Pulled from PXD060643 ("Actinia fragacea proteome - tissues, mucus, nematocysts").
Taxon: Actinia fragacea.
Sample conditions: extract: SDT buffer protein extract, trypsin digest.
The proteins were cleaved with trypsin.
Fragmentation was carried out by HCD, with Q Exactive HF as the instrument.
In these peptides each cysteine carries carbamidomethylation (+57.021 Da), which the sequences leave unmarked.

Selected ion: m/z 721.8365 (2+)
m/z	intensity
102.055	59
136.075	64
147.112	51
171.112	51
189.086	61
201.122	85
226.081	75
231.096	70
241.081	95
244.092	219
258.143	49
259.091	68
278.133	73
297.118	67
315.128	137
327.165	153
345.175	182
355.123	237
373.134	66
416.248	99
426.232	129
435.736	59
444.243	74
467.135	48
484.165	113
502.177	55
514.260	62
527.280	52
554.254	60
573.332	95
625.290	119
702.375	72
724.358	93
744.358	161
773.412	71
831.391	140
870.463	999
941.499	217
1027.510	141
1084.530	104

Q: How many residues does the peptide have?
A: Length: 14 residues.

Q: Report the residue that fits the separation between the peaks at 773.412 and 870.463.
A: Here the gap is 97.051, a match for proline (P) with its residue mass of 97.053.

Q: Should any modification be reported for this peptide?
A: Negative.

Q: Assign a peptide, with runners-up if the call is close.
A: EENEAPAEGAQAVK (prob. 99%)

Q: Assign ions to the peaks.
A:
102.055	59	a1
136.075	64	n/a
147.112	51	y1
171.112	51	int. AV
189.086	61	n/a
201.122	85	n/a
226.081	75	int. EN-H2O
231.096	70	a2
241.081	95	b2-H2O
244.092	219	int. EN
258.143	49	n/a
259.091	68	b2
278.133	73	n/a
297.118	67	int. NEA-H2O
315.128	137	int. NEA
327.165	153	n/a
345.175	182	n/a
355.123	237	b3-H2O
373.134	66	b3
416.248	99	n/a
426.232	129	n/a
435.736	59	y9++
444.243	74	n/a
467.135	48	n/a
484.165	113	b4-H2O
502.177	55	b4
514.260	62	n/a
527.280	52	n/a
554.254	60	int. PAEGAQ
573.332	95	y6
625.290	119	n/a
702.375	72	y7
724.358	93	n/a
744.358	161	n/a
773.412	71	y8
831.391	140	n/a
870.463	999	y9
941.499	217	y10
1027.510	141	n/a
1084.530	104	n/a

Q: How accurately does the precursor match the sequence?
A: From the calculated m/z, 721.8415, an error of -7.0 ppm follows.

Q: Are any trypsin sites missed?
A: It has none.

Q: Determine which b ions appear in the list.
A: b2, b3 and b4.

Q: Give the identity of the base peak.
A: Ion: y9. m/z: 870.463. Corresponds to the last 9 residues (PAEGAQAVK), charge 1+.